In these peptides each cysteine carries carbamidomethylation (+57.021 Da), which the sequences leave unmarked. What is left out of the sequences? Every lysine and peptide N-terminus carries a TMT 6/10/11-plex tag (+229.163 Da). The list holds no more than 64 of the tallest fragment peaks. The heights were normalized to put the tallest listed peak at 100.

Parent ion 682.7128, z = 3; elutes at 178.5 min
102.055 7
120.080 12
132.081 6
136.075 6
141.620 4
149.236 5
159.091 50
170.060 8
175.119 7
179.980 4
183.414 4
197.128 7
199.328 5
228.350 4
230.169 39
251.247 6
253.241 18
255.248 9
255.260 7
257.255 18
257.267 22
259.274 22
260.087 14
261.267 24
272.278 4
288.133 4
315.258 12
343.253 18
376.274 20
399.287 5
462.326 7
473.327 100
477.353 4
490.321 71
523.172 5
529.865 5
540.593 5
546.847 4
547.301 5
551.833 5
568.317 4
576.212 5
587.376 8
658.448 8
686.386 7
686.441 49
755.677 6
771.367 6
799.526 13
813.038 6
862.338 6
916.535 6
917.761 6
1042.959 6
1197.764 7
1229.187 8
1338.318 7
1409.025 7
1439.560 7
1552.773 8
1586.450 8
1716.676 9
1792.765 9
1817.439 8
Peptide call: IFPVLTEWENDPK
Probability: 99%
Other candidates: n/a
Theoretical neutral mass: 2045.1239 Da | Precursor mass error: -3.6 ppm | Matched intensity: 53% | Bonds covered: 7 of 12 | Protein: 3-hydroxyisobutyryl-CoA hydrolase, mitochondrial (MGAL_10B003007, A0A8B6DLS0) | Protein positions: 71-83 | Measured neutral mass: 2045.117 Da
Assigned peaks:
376.274	y1+
473.327	y2+
343.253	b1+
490.321	b2+
587.376	b3+
686.441	b4+
799.526	b5+
315.258	a1+
462.326	a2+
658.448	a4+
197.128	internal PV
102.055	imm. E
120.080	imm. F
159.091	imm. W
230.169	cleaved tag

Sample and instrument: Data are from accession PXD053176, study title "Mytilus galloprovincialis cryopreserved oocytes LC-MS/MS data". The material is from Mytilus galloprovincialis. Experimental condition: material: oocytes; multiplexed conditions: seawater control, DMSO 1.5 M, ethylene glycol 1.5 M, each cryoprotectant with flash freezing or monitored slow freezing; fraction: 5. Enzymatic digestion was performed using trypsin. The instrument in this experiment was LTQ Orbitrap Elite.